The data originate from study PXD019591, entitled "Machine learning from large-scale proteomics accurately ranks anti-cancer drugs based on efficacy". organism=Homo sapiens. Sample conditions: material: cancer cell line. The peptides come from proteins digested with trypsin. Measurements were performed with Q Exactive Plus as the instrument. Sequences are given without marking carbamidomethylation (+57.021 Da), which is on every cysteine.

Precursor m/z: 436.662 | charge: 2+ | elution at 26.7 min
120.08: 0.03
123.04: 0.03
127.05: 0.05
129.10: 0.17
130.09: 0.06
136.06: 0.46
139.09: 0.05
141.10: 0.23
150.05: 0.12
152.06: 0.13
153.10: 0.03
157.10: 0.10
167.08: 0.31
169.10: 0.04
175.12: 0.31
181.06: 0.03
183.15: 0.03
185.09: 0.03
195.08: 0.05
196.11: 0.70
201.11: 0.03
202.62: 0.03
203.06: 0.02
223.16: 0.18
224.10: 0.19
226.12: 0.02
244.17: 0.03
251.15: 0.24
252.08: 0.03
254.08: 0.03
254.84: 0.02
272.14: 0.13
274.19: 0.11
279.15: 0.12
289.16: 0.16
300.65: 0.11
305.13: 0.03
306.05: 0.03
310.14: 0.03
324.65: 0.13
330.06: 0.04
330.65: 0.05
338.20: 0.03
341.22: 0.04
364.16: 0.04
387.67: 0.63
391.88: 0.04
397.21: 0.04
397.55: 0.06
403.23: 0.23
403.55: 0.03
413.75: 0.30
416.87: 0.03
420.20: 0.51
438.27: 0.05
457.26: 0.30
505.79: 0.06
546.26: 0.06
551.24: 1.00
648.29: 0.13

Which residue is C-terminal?
R = arginine.

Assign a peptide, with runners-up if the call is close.
GS[Phospho]PMMNR
Confidence: 0.99

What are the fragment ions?
551.24 (y4+); 387.67 (precursor-H3PO4++); 420.20 (y3+); 175.12 (y1+); 224.10 (b3-H3PO4+); 289.16 (y2+); 648.29 (y5+); 272.14 (y2-NH3+); 324.65 (y5++); 127.05 (b2-H3PO4+)

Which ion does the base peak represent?
Ion y4+ is the peak at m/z 551.24: the last 4 residues (MMNR), charge 1+.

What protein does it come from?
Nuclear receptor corepressor 1 (NCOR1, O75376), residues 1495 to 1501.

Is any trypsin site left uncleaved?
No missed cleavages.